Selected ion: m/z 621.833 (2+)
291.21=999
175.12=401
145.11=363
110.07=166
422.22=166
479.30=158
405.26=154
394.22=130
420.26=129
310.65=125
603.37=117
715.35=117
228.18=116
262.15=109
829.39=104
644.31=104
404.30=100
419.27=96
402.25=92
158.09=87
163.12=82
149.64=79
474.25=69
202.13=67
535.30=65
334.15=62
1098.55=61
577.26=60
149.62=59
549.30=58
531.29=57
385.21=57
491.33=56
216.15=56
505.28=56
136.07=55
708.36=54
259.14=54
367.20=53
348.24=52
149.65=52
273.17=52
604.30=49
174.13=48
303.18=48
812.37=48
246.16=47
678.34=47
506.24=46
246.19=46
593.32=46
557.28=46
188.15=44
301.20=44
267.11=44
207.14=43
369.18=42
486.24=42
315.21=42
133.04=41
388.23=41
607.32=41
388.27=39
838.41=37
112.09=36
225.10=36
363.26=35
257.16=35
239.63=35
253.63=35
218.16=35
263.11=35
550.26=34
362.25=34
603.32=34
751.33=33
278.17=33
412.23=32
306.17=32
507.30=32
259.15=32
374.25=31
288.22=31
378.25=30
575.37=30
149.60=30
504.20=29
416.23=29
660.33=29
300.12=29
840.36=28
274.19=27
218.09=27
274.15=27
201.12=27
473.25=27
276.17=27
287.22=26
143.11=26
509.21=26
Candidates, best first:
#1 [iTRAQ4plex]-GGYITSN[Deamidated]NK[iTRAQ4plex] (confidence 98%)
Modified residues: an iTRAQ 4-plex tag on the N-terminus, deamidation on N7 and an iTRAQ 4-plex tag on K9; Formula: C48[13C]6H87N13[15N]2O18; Calculated mass: 1241.6496 Da; Backbone bonds with an ion: 7 of 8; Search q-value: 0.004; Source protein: Fibrous sheath-interacting protein 2 (Fsip2, A2ARZ3); Order not shown by the fragments: S6-N7
Marked peaks: 136.07 = immonium Y; 145.11 = tag ion; 174.13 = a1; 202.13 = b1; 259.15 = b2; 274.19 = y1-17; 291.21 = y1; 388.23 = y2-17; 394.22 = a3; 405.26 = y2; 422.22 = b3; 507.30 = a4; 535.30 = b4; 607.32 = y4; 708.36 = y5; 838.41 = b7

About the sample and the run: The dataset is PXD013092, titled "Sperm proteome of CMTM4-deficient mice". The sample was obtained from Mus musculus. Sample details: material: sperm; itraq mix: Cmtm4 knockout and wild type. Proteolytic enzyme: trypsin. Instrument: Q Exactive.